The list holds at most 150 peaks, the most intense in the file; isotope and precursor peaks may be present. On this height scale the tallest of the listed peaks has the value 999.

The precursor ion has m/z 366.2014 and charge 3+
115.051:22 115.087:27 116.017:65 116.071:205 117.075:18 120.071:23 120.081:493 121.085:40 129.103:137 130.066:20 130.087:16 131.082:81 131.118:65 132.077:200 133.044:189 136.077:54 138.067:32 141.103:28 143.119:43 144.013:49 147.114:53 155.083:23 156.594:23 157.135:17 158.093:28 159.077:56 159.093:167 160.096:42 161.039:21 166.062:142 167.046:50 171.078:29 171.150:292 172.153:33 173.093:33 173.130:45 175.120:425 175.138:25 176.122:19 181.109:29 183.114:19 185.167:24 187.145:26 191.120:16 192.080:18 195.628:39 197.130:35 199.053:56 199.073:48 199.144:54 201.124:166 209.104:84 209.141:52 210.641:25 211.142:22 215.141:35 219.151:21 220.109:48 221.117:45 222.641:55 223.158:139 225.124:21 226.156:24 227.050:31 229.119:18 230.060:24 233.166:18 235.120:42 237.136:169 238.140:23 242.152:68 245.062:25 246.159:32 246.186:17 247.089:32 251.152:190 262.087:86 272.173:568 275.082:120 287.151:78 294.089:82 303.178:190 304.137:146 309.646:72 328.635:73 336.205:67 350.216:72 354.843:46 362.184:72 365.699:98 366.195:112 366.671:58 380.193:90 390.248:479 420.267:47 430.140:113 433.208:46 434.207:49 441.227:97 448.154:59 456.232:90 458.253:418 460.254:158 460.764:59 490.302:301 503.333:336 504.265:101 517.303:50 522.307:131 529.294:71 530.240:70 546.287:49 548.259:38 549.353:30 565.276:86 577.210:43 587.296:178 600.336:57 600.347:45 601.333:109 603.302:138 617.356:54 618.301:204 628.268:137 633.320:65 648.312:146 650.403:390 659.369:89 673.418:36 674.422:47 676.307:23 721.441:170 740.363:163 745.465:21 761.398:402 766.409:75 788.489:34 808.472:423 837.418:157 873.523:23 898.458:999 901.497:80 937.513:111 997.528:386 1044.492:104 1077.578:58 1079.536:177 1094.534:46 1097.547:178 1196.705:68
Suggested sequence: KSELAQHQR - likely, 80%
Measured neutral mass: 1095.582 Da
Peak assignments: y1-17 at 158.09 | b3^2 at 173.09 | y1 at 175.12 | y1 M+1 at 176.12 | b4-17^2 at 221.12 | y2 at 303.18 | prec^3 at 366.20 | y7^2 at 441.23 | b4 at 458.25 | b5 at 529.29

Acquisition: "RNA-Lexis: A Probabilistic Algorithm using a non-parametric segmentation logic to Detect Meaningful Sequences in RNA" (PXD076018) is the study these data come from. The sample was obtained from Homo sapiens. Proteolytic enzyme: trypsin. Instrument for these spectra: Orbitrap Exploris 480. Fragment m/z values are singly charged equivalents where a charge could be assigned, and as recorded otherwise.